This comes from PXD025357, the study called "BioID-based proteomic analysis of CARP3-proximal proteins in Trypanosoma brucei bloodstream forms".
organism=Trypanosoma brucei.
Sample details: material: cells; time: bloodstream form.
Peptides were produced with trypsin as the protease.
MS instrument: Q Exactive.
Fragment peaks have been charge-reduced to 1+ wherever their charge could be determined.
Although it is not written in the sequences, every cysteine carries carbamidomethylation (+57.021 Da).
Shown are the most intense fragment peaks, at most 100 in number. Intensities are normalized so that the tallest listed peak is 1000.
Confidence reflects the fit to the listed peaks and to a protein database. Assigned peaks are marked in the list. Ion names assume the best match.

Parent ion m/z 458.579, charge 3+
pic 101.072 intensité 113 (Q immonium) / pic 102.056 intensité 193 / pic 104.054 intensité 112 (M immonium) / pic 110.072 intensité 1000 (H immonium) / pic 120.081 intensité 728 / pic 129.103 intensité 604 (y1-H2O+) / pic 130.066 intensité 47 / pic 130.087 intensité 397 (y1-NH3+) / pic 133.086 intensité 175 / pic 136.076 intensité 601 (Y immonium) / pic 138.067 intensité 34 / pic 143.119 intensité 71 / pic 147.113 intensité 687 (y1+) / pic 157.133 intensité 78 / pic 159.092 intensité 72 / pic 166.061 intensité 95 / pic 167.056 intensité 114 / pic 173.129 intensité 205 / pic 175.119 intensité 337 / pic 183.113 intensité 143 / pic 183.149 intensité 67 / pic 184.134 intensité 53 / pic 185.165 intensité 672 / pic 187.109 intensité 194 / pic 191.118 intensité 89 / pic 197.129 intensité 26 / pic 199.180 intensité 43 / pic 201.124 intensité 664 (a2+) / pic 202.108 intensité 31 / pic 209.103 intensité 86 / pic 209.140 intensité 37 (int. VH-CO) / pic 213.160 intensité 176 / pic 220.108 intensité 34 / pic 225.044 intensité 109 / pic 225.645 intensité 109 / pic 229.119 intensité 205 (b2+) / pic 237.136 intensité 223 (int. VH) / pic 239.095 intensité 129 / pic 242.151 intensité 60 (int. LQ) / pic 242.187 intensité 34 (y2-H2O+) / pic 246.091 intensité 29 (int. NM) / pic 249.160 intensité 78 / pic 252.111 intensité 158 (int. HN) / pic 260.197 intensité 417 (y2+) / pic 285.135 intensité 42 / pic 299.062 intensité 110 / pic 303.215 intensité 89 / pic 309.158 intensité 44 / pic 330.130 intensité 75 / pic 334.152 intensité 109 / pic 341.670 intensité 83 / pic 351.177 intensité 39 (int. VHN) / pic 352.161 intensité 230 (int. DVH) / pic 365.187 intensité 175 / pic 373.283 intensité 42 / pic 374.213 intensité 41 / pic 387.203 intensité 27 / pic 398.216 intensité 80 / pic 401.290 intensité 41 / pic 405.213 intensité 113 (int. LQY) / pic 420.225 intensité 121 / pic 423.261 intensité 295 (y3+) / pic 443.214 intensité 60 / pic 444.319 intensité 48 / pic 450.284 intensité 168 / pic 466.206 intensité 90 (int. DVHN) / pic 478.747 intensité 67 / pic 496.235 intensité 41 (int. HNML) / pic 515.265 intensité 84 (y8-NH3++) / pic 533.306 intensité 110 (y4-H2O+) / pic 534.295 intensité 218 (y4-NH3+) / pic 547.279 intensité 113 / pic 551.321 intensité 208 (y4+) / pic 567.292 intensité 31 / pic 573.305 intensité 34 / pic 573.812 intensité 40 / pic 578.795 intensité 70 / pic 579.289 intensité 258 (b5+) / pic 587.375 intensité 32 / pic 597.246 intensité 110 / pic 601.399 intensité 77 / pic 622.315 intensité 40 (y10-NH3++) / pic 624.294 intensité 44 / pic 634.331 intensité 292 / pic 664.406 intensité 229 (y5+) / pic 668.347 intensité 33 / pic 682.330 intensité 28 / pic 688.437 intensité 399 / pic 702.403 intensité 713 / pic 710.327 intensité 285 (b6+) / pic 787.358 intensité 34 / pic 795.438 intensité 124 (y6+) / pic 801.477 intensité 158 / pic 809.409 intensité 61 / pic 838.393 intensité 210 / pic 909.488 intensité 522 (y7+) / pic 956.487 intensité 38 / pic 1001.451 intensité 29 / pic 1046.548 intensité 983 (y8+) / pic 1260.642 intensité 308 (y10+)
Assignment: LDVHNMLQYLK, 99%
Calculated mass: 1372.7173 Da | Intensity explained: 54% | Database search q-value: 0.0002 | Protein: inositol-polyphosphate 5-phosphatase (Tb11.02.4140, Q385E2) | Observed mass: 1372.715 Da | Order taken from the database: none